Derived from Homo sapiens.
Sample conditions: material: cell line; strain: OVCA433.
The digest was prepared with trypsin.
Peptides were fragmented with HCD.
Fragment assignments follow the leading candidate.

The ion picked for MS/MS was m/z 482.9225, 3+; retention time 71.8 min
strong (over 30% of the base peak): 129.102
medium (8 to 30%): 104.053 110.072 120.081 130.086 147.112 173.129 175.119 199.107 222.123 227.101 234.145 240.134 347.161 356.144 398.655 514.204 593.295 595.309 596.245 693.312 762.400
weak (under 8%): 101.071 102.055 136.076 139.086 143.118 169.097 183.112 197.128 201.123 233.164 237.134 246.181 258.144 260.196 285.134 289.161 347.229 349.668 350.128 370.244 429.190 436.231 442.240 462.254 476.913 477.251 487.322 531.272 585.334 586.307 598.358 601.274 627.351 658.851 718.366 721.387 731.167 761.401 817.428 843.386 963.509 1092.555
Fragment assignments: 102.055 (a1) | 104.053 (immonium M) | 129.102 (y1-18) | 130.086 (y1-17) | 147.112 (y1) | 169.097 (b3-18^2+) | 234.145 (y2) | 240.134 (b2-18) | 258.144 (b2) | 347.229 (y3) | 356.144 (int(PEE)) | 462.254 (y4) | 476.913 (precursor-18^3+) | 477.251 (precursor-17^3+) | 586.307 (y10-18^2+) | 593.295 (y5) | 595.309 (y10^2+) | 721.387 (y6) | 963.509 (y8) | 1092.555 (y9)
Call: EKPEEIKMDISK (0.99)
PTMs: none | Molecular formula: C62H107N15O22S | Calculated mass: 1445.7436 Da | Precursor error: +1.4 ppm | Cleavages seen: 9 of 11 | Taxon: Homo sapiens | Order not shown by the fragments: E1-K2, E5-I6